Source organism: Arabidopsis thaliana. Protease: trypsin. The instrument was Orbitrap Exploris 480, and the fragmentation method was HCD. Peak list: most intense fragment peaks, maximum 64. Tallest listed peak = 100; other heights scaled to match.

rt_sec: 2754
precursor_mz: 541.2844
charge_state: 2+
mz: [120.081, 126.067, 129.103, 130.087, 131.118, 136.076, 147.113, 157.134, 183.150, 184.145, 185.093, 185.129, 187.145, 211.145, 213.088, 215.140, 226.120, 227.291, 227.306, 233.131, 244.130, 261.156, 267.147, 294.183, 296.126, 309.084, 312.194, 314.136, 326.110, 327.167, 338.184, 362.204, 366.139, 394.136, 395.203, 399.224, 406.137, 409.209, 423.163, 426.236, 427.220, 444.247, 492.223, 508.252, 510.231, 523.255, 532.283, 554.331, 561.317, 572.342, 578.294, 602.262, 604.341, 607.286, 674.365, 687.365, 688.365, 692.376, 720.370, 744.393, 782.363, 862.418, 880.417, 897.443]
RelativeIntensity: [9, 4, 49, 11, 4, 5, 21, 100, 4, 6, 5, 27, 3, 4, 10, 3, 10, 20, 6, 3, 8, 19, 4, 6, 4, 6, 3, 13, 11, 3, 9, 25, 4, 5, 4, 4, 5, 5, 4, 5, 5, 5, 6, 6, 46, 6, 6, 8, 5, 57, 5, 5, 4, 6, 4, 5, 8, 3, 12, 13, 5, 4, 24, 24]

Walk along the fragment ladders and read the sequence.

Given a precursor m/z of 541.2844 and a charge of 2+, the neutral mass equals 1080.554 Da.

With water plus a proton (19.018) as the starting point, the y ladder from the C-terminus reads:
y1 147.113: +128.095 = K
y2 261.156: +114.043 = N
y3 362.204: +101.048 = T
y5 572.342: +210.138 = a gap that fits L/I + P (order open)
y6 687.365: +115.023 = D
y7 744.393: +57.028 = G
y8 897.443: +153.050 = H(+15.99)
MH+ minus the last y ion: 184.12 = a gap that fits A + L/I (order open)

Stepping through the b ions from the N-terminus, beginning from a proton (1.007):
b2 185.129: +184.122 = a gap that fits A + L/I (order open)
b3 338.184: +153.055 = H(+15.99)
b4 395.203: +57.019 = G
b5 510.231: +115.028 = D
b6 607.286: +97.055 = P
b7 720.370: +113.084 = L/I
Remainder from the last b ion to MH+ minus water: 343.18 = an unresolved gap

Sequence with mass gaps: <184.122>H(ox)GDPLTNK. L stands for leucine or isoleucine, which have the same mass.

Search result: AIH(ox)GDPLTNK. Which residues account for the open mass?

184.122 = AI (calculated 184.121)
The whole peptide comes to 1080.556 Da, against 1080.554 measured.

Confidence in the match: good
Assigned peaks: [(129.103, "y(1)-H2O"), (130.087, "y(1)-NH3"), (147.113, "y(1)"), (157.134, "a(2)"), (183.150, "int. PL-CO"), (185.093, "int. DP-CO"), (185.129, "b(2)"), (187.145, "int. LT-CO"), (211.145, "int. PL"), (213.088, "int. DP"), (215.140, "int. LT"), (244.130, "y(2)-NH3"), (261.156, "y(2)"), (267.147, "int. IH(ox)"), (294.183, "int. PLT-H2O"), (312.194, "int. PLT"), (326.110, "int. H(ox)GD"), (338.184, "b(3)"), (362.204, "y(3)"), (395.203, "b(4)"), (423.163, "int. H(ox)GDP"), (426.236, "int. PLTN"), (427.220, "int. DPLT"), (492.223, "b(5)-H2O"), (510.231, "b(5)"), (532.283, "parent-H2O++"), (554.331, "y(5)-H2O"), (572.342, "y(5)"), (607.286, "b(6)"), (687.365, "y(6)"), (692.376, "a(7)"), (720.370, "b(7)"), (744.393, "y(7)"), (880.417, "y(8)-NH3"), (897.443, "y(8)")]